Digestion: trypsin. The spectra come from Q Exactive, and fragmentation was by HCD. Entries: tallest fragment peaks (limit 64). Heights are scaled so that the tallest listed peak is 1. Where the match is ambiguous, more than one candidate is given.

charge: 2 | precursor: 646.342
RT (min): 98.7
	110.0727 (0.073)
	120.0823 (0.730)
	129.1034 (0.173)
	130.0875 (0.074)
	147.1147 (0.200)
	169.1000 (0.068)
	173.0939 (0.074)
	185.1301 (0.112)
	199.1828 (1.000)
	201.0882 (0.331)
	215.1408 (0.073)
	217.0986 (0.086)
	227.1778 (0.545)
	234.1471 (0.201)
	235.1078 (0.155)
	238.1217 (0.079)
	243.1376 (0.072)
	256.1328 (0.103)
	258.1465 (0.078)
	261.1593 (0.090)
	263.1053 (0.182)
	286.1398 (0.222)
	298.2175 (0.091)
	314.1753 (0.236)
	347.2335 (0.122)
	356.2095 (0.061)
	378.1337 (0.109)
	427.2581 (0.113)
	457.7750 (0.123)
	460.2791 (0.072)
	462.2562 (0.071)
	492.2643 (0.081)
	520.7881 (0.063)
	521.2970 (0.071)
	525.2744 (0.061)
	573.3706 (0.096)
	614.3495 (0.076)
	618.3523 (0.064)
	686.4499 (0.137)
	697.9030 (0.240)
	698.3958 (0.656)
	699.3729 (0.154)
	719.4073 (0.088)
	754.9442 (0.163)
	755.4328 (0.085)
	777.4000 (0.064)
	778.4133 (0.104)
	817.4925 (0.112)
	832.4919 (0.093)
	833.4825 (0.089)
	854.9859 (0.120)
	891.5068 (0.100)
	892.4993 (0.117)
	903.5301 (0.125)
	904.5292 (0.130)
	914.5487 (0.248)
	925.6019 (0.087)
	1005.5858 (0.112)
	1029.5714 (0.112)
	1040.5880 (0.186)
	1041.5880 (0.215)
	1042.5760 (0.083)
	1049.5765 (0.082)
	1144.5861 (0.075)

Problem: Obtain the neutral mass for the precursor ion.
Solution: (m/z − 1.00728) × 2 = 1290.669 Da.

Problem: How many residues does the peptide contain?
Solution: 11 amino acid residues.

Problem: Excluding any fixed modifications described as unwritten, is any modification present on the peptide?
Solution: No, nothing to report.

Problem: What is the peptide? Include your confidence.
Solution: FDDPMLLELAK (almost certain, 99%)

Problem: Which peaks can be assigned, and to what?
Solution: immonium F = 120.0823, y8 = 914.5487, int ELA = 314.1753, y1 = 147.1147, b2 = 263.1053, y1-H2O = 129.1034, a2 = 235.1078, y6 = 686.4499, y8(2+) = 457.7750, int LELA = 427.2581, y7 = 817.4925, y9 = 1029.5714, b3 = 378.1337, y5 = 573.3706, y10 = 1144.5861, y1-NH3 = 130.0875, y4 = 460.2791

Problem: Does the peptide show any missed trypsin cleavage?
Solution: Count: 0.

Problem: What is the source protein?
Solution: 116 kDa U5 small nuclear ribonucleoprotein component (EFTUD2, Q15029), residues 953 to 963.

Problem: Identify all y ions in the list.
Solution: y1, y4, y5, y6, y7, y8, y9 and y10.

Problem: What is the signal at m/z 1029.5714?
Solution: m/z 1029.5714 is identified as y9, representing the last 9 residues (DPMLLELAK), charge 1+.